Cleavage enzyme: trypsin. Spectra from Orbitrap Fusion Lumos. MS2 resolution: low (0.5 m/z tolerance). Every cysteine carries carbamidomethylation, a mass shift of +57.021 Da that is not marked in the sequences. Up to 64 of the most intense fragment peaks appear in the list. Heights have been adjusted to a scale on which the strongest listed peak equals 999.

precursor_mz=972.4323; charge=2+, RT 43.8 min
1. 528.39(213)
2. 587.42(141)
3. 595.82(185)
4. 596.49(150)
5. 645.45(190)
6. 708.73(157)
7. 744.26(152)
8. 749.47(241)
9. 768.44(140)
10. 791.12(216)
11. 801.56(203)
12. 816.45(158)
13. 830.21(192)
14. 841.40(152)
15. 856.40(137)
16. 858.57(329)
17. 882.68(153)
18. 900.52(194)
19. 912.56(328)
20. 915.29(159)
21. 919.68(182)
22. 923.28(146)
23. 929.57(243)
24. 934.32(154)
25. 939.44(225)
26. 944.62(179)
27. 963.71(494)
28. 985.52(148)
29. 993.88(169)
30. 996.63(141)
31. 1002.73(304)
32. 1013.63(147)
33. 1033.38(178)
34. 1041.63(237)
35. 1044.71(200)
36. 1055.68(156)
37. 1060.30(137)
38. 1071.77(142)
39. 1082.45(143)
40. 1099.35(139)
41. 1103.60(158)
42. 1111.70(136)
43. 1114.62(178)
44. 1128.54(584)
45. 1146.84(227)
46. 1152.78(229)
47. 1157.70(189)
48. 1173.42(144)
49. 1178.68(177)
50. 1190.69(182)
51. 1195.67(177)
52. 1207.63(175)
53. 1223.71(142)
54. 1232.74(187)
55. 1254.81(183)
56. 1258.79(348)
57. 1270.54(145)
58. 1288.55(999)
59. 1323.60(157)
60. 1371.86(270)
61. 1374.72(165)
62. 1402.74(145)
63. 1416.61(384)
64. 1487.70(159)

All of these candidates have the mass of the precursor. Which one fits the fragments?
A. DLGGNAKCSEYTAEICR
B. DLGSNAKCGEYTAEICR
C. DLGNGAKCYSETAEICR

Which one? A, DLGGNAKCSEYTAEICR. In terms of matched b and y ions, the counts are 16 for A, 8 for B and 13 for C.

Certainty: very high, 99%
Matched peaks: 528.39 b6 | 749.47 y6 | 801.56 y13²⁺ | 816.45 b8 | 830.21 y14²⁺ | 858.57 y15²⁺ | 912.56 y7 | 915.29 y16²⁺ | 963.71 prec-H2O²⁺ | 1041.63 y8 | 1128.54 y9 | 1195.67 b11 | 1288.55 y10 | 1416.61 y11 | 1487.70 y12